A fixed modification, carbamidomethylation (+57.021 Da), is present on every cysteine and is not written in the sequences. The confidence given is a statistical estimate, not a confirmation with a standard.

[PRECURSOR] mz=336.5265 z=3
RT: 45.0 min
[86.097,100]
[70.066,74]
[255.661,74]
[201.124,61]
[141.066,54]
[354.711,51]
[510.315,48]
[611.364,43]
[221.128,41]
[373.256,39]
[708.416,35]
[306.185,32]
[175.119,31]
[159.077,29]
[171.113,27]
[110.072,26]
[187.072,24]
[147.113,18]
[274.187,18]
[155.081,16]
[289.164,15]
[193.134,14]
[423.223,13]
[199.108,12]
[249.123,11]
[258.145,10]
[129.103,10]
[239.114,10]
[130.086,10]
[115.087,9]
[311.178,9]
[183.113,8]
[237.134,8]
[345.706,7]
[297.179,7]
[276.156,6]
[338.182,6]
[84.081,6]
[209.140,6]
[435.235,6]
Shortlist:
- ADLPTHVVR	99%
Mods: none
Calculated monoisotopic mass: 1006.5560 Da
Matched intensity: 69%
Backbone bonds with an ion: 7 of 8
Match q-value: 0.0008
Protein: Probable citrate synthase, mitochondrial (cts-1, P34575)
Precursor neutral mass: 1006.558 Da
Peak annotations:
- 70.066: immonium P
- 86.097: immonium L/I
- 110.072: immonium H
- 159.077: a2
- 171.113: int. PT-28
- 175.119: y1
- 187.072: b2
- 199.108: int. PT
- 209.140: int. HV-28
- 237.134: int. HV
- 239.114: int. TH
- 255.661: y4^2+
- 274.187: y2
- 297.179: y5-18^2+
- 306.185: y5^2+
- 338.182: int. THV
- 345.706: y6-18^2+
- 354.711: y6^2+
- 373.256: y3
- 435.235: int. PTHV
- 510.315: y4
- 611.364: y5
- 708.416: y6

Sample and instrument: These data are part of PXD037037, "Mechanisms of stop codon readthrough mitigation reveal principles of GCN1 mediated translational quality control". The study's record names Caenorhabditis elegans and Homo sapiens. The protease used was trypsin. These are HCD spectra acquired on Q Exactive HF.